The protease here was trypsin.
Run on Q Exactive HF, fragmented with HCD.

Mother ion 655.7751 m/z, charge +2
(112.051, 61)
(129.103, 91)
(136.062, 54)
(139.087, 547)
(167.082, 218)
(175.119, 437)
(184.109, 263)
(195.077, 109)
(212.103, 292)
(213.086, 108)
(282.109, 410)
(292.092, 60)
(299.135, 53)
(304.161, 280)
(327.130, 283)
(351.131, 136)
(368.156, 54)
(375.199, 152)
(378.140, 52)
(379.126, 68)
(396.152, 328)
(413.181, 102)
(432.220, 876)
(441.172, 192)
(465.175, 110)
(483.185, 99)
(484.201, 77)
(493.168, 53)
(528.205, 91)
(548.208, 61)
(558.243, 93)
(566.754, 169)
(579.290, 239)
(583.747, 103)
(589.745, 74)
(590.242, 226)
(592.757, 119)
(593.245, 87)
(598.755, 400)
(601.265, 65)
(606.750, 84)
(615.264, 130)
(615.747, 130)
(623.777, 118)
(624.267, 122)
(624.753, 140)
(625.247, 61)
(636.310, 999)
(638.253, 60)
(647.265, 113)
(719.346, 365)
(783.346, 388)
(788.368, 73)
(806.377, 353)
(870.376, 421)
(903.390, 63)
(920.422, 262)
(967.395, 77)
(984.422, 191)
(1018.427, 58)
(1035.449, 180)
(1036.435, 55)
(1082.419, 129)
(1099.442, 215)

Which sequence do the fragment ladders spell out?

Precursor at m/z 655.7751 and 2+, hence neutral mass 1309.536 Da.

y series (read from the C-terminus; start 19.018, water plus a proton):
y1 175.119: +156.101 = R
y2 304.161: +129.042 = E
y3 375.199: +71.038 = A
y4 432.220: +57.021 = G
y5 579.290: +147.070 = F
y6 636.310: +57.020 = G
y7 783.346: +147.036 = M(+15.99)
y8 870.376: +87.030 = S
y9 984.422: +114.046 = N
y10 1099.442: +115.020 = D
Delta (MH+ - last y): 211.10 = a gap that may be N + P (this step gives no order)

b series from the N-terminal end, starting value H+ (1.007):
b2 212.103: +211.096 = a gap that may be N + P (this step gives no order)
b3 327.130: +115.027 = D
b4 441.172: +114.042 = N
b5 528.205: +87.033 = S

Result: {211.096}DNSM[+15.9949]GFGAER, incomplete where a mass is shown.

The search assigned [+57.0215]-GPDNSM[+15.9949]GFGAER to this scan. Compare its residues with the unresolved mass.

The gap of 211.096 is [+57.0215]-GP, calculated 211.096.
Total: 1309.536 Da calculated, 1309.536 Da from the precursor.

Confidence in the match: 85%
Marked peaks:
y1: 175.119
a2: 184.109
b2: 212.103
int PD: 213.086
a3: 299.135
y2: 304.161
b3: 327.130
y3: 375.199
a4: 413.181
y4: 432.220
b4: 441.172
y9-NH3 2+: 484.201
b5: 528.205
y11-CH4SO 2+: 566.754
y5: 579.290
y11-H2O 2+: 589.745
y11-NH3 2+: 590.242
y11 2+: 598.755
precursor-CH4SO 2+: 623.777
y6: 636.310
precursor-NH3 2+: 647.265
y7-CH4SO: 719.346
y7: 783.346
y8-CH4SO: 806.377
y8: 870.376
y9-CH4SO: 920.422
y9-NH3: 967.395
y9: 984.422
y10-CH4SO: 1035.449
y10-NH3: 1082.419
y10: 1099.442